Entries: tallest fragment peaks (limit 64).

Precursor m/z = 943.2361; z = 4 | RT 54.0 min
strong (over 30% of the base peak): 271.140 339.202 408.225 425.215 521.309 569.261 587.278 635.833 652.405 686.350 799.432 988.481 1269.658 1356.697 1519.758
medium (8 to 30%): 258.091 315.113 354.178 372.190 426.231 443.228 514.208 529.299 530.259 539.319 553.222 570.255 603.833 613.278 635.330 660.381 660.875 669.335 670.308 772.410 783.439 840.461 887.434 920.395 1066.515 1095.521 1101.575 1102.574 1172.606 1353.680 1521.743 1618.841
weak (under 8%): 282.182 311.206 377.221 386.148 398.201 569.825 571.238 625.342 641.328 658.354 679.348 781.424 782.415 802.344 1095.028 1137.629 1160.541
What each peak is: 377.221 -> y3, 625.342 -> y5, 772.410 -> y6, 887.434 -> y7, 988.481 -> y8, 1101.575 -> y9, 1172.606 -> y10, 1269.658 -> y11, 635.330 -> y11(2+), 1356.697 -> y12, 1519.758 -> y13, 1618.841 -> y14, 1066.515 -> y20(2+), 1095.028 -> y21(2+), 1160.541 -> y22(2+), 271.140 -> b2, 372.190 -> b3, 443.228 -> b4, 530.259 -> b5, 587.278 -> b6, 686.350 -> b7, 799.432 -> b8, 1137.629 -> b11, 354.178 -> b3-H2O, 425.215 -> b4-H2O, 569.261 -> b6-H2O, 570.255 -> b6-NH3, 781.424 -> b8-H2O, 782.415 -> b8-NH3, 658.354 -> a7, 258.091 -> internal PC(+57.02), 282.182 -> internal PAL, 315.113 -> internal GPC(+57.02), 339.202 -> internal IPQ, 386.148 -> internal GPC(+57.02)A, 514.208 -> internal PC(+57.02)AGGA, 539.319 -> internal PQISL, 652.405 -> internal PQISLI, 635.833 -> y11(2+)+i, 1095.521 -> y21(2+)+i, 1102.574 -> y9+i
Likeliest peptide: (+57.02)-NVTASGVIPQISLIMGPC(+57.02)AGGAVYSPALTDFTFMVK
How sure: 75%
Not ruled out: none of these (confidence 25%)
Observed mass: 3768.915 Da

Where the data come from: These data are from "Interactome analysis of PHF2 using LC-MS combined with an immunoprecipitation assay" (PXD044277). Species of origin: Homo sapiens. HepG2 cells transfected with Flag/SBP-PHF2; anti-Flag or streptavidin affinity pull-down; SDS-PAGE, in-gel reduction, alkylation and trypsin digestion; nanoLC (Easy nLC-1000) Q Exactive, data-dependent top-20 MS/MS, 70 min gradient. Sample conditions: strain: HepG2; material: cells; genotype: overexpression of Flag/SBP-tagged PHF2; extract: streptavidin affinity pull-down; treatment: bait: Flag/SBP-PHF2. Enzymatic digestion was performed using trypsin. Fragmentation: HCD; instrument: Q Exactive.